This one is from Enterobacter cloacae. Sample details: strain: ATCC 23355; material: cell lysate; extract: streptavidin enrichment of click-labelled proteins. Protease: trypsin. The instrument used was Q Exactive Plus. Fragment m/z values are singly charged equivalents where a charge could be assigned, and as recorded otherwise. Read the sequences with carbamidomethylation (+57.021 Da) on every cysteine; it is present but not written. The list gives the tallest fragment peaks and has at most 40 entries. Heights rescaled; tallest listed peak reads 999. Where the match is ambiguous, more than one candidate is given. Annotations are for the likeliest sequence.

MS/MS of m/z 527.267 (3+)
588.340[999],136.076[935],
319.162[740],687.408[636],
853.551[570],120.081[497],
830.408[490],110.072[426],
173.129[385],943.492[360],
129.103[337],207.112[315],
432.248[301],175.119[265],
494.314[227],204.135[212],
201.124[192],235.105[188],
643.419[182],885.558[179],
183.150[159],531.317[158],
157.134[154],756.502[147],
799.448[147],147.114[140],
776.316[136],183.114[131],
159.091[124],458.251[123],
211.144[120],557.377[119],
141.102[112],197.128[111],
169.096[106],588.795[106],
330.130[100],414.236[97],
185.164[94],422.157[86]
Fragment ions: 147.114: y1 +K, 204.135: y2 +G, 319.162: y3 +N[+0.9840], 432.248: y4 +I, 531.317: y5 +V, 588.340: y6 +G, 687.408: y7 +V, 129.103: y1-H2O, 414.236: y4-H2O, 776.316: b7-H2O, 207.112: a2, 173.129: internal TV-CO, 183.114: internal TV-H2O, 201.124: internal TV, 330.130: internal EEA, 422.157: internal YEE, 136.076: imm(Y)
Candidate: AYEEAETVVGVIN[+0.9840]GK (99%)
Mods: deamidation on N13 | Formula: C69H110N16O26 | Bond coverage: 7 of 14 | Species: Enterobacter cloacae | Measured neutral mass: 1578.779 Da | Order not shown by the fragments: A1-V8